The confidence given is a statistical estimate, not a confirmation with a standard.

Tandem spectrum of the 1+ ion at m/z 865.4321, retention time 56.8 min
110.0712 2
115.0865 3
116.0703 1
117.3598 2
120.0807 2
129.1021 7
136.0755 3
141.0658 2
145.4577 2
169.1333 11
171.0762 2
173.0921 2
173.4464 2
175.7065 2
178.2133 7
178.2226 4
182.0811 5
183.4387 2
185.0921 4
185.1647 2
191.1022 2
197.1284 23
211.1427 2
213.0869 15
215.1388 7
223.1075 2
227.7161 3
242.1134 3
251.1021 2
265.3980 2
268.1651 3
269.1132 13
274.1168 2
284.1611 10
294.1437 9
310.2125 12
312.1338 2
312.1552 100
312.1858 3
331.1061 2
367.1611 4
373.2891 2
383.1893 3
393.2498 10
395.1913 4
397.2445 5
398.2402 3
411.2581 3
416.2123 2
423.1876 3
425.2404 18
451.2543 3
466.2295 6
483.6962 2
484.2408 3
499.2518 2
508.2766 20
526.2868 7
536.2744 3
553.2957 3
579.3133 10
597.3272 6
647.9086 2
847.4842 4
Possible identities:
- DPVITASY (prob. 99%)
PTMs: none | Formula: C39H60N8O14 | Monoisotopic mass: 864.4229 Da | Precursor mass error: +2.2 ppm | Matched intensity: 68% | From protein: Cholesteryl ester transfer protein (CETP, P11597) | Location: 237-244 | Precursor neutral mass: 864.425 Da | Stretches of unproven order: D1-P2
Marked peaks:
| m/z | ion |
|---|---|
| 182.0811 | y1 |
| 269.1132 | y2 |
| 213.0869 | b2 |
| 312.1552 | b3 |
| 425.2404 | b4 |
| 526.2868 | b5 |
| 597.3272 | b6 |
| 251.1021 | y2-18 |
| 423.1876 | y4-18 |
| 536.2744 | y5-18 |
| 508.2766 | b5-18 |
| 579.3133 | b6-18 |
| 185.0921 | a2 |
| 284.1611 | a3 |
| 397.2445 | a4 |
| 169.1333 | internal PV-28 |
| 173.0921 | internal TA |
| 197.1284 | internal PV |
| 215.1388 | internal IT |
| 310.2125 | internal PVI |
| 411.2581 | internal PVIT |
| 136.0755 | imm Y |

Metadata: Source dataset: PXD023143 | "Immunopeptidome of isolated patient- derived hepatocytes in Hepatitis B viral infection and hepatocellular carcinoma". The sample comes from Homo sapiens. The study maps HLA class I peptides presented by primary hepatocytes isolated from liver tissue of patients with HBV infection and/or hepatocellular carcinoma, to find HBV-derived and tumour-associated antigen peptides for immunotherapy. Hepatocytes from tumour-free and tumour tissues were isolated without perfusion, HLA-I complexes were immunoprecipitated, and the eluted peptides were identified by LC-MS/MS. Experimental condition: extract: HLA-I bound peptides (immunoprecipitation). The peptides were analyzed without enzymatic digestion. The mass spectrometer used was Orbitrap Fusion Lumos, with HCD as the fragmentation method.